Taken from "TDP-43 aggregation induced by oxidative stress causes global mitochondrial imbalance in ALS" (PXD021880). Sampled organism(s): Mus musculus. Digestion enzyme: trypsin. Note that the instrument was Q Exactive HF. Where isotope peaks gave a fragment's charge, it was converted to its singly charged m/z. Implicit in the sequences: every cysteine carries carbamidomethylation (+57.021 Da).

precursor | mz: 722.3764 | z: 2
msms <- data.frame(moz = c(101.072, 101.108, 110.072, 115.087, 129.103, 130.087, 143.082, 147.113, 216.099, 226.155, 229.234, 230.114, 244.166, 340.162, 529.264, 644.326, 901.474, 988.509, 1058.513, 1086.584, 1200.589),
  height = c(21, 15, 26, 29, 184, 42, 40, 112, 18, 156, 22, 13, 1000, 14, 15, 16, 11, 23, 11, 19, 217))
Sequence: AASQGSGLKTSPDPK
Probability: 99%
PTMs: none
Elemental formula: C60H102N18O23
Calculated monoisotopic mass: 1442.7365 Da
Error: +1.2 ppm
Backbone bonds with an ion: 8 of 14
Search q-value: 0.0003
Protein: Lysine-rich nucleolar protein 1 (Knop1, Q9Z2Q2)
Protein positions: 132-146
Neutral mass: 1442.738 Da
Labelled peaks: y1 at 147.11, y2 at 244.17, y6 at 644.33, y11 at 1086.58, b2 at 143.08, b3 at 230.11, b10 at 901.47, b11 at 988.51, b13 at 1200.59, y1-H2O at 129.10, y1-NH3 at 130.09, y2-H2O at 226.16, b4-H2O at 340.16, a2 at 115.09, int. SQ at 216.10, imm(Q) at 101.07, imm(K) at 101.11